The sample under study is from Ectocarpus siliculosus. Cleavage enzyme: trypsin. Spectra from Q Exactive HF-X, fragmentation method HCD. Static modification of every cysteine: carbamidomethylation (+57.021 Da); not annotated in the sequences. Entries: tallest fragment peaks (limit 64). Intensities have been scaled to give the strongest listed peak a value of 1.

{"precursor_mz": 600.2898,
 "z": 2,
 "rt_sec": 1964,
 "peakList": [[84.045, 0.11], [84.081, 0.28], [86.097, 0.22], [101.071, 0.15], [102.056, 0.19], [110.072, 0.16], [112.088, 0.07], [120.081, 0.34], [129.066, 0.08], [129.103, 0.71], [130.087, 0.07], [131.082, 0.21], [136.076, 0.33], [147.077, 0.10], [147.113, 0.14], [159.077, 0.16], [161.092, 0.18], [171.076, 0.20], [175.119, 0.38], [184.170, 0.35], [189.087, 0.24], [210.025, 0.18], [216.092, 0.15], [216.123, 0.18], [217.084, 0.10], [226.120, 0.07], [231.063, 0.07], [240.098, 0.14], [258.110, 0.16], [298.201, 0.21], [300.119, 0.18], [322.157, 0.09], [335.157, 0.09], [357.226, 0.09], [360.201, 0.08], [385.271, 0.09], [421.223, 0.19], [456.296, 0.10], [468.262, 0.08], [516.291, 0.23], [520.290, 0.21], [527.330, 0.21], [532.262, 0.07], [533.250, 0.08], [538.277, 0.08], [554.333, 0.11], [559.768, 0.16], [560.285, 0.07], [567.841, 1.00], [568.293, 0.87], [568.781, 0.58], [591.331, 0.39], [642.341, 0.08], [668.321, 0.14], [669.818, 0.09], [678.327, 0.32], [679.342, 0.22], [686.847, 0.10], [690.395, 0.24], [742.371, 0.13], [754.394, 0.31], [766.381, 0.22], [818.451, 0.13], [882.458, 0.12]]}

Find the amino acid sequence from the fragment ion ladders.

The neutral mass calculated from the precursor m/z 600.2898 and charge 2+ is 1198.565 Da.

y-ion ladder, read starting at the C-terminus, from H2O plus a proton (19.018):
y1 175.119: +156.101 = R
y2 322.157: +147.038 = M(+15.99)
y3 421.223: +99.066 = V
y4 520.290: +99.067 = V
y5 591.331: +71.041 = A
y6 754.394: +163.063 = Y
y7 882.458: +128.064 = Q
Final y -> MH+: 317.11 = maybe M + W; order not shown

Putting the steps together: {317.11}QYAVVM(+15.99)R. This is not a full sequence.

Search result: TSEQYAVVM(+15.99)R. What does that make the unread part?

Gap 317.11 -> TSE (317.122)
Calculated mass 1198.565 Da; observed 1198.565 Da.

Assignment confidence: 0.99
Interpreted peaks: immonium E-H2O = 84.045, immonium Q = 101.071, immonium E = 102.056, immonium R-NH3 = 112.088, immonium Y = 136.076, a2 = 161.092, b2-H2O = 171.076, y1 = 175.119, b2 = 189.087, b3-H2O = 300.119, y2 = 322.157, y3-CH4SO = 357.226, y3 = 421.223, y4-CH4SO = 456.296, y4 = 520.290, y5-CH4SO = 527.330, prec-CH4SO 2+ = 568.293, y5 = 591.331, y6-CH4SO = 690.395, y6 = 754.394, y7-CH4SO = 818.451, y7 = 882.458